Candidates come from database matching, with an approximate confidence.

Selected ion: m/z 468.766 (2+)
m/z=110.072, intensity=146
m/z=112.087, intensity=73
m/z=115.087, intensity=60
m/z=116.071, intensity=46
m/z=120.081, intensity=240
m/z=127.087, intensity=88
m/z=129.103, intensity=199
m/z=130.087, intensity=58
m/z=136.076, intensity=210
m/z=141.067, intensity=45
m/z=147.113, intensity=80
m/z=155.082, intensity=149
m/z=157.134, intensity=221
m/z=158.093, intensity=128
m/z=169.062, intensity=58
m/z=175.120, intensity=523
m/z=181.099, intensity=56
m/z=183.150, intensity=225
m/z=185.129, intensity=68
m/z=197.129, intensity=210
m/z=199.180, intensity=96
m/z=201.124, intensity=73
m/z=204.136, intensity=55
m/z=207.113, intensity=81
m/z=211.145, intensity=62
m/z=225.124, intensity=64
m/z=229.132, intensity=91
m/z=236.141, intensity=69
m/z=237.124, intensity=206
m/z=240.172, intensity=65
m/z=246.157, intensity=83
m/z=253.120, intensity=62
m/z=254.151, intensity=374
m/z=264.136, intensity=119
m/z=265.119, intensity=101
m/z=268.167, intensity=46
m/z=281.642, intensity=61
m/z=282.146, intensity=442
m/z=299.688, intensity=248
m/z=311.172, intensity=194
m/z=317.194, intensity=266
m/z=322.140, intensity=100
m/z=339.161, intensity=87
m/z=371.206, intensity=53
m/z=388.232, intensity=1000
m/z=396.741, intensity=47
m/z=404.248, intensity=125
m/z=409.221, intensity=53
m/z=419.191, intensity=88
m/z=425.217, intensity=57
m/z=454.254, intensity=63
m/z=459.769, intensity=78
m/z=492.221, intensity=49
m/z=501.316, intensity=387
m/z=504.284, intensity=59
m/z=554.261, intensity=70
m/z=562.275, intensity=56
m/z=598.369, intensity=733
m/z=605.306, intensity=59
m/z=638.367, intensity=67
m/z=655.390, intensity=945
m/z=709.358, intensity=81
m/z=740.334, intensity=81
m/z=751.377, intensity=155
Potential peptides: {"GE(-h2o)LGPIAAAR": "very likely"}
Modified residues: dehydration on E2 | Molecular formula: C41H69N13O12 | Calculated monoisotopic mass: 935.5189 Da | Cleavages seen: 8 of 9 | Order not fixed by the main ion series: G1-E2
Marked peaks:
175.12  y1
246.16  y2
317.19  y3
388.23  y4
501.32  y5
598.37  y6
299.69  y6²⁺
655.39  y7
169.06  b2
282.15  b3
158.09  y1-NH3
229.13  y2-NH3
371.21  y4-NH3
638.37  y7-NH3
264.14  b3-H2O
141.07  a2
254.15  a3
127.09  int. GP-CO
155.08  int. GP
157.13  int. IA-CO
183.15  int. PI-CO
185.13  int. IA
197.13  int. E(-h2o)L-CO
207.11  int. E(-h2o)L-H2O
211.15  int. PI
225.12  int. E(-h2o)L
268.17  int. LGP
112.09  imm(R-NH3)

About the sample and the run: Proteolytic enzyme: trypsin. Frag. method: HCD.